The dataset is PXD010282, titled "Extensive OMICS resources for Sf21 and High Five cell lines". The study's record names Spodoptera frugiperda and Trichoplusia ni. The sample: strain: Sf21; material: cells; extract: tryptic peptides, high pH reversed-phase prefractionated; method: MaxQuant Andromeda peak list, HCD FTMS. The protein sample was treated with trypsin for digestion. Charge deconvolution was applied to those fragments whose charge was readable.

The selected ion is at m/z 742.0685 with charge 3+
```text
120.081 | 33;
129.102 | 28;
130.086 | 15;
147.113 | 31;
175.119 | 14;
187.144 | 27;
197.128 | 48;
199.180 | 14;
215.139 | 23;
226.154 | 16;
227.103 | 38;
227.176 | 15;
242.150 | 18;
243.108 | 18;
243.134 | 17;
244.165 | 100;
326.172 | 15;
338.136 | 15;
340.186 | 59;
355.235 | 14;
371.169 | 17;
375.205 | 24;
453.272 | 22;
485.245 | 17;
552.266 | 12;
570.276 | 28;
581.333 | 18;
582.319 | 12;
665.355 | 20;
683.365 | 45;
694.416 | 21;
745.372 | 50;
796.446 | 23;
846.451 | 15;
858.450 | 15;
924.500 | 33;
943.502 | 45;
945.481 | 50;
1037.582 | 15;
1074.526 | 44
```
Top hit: ITEPELIQLLESLNQQMPK - 99%
Modified residues: none | Chemical formula: C98H166N24O32S | Precursor error: +0.7 ppm | Share of listed intensity explained: 86% | Precursor neutral mass: 2223.184 Da
Peak labels:
y2	244.17
int(PEL)	340.19
y8	945.48
y6	745.37
b2-H2O	197.13
b6	683.37
y9	1074.53
int(EP)	227.10
b8	924.50
y1	147.11
y1-H2O	129.10
b5	570.28
a2	187.14
y3	375.21
b7	796.45
b2	215.14
int(PELI)	453.27
int(PELIQL)	694.42
b6-H2O	665.36
int(PELIQ)	581.33
int(IQ)	242.15
int(NQ)	243.11
int(EL)	243.13
int(NQQ)	371.17
y2-H2O	226.15
y7	858.45
b9	1037.58
int(LI)	227.18
b3-H2O	326.17
y1-NH3	130.09
int(LIQ)	355.24
int(LI-CO)	199.18
b5-H2O	552.27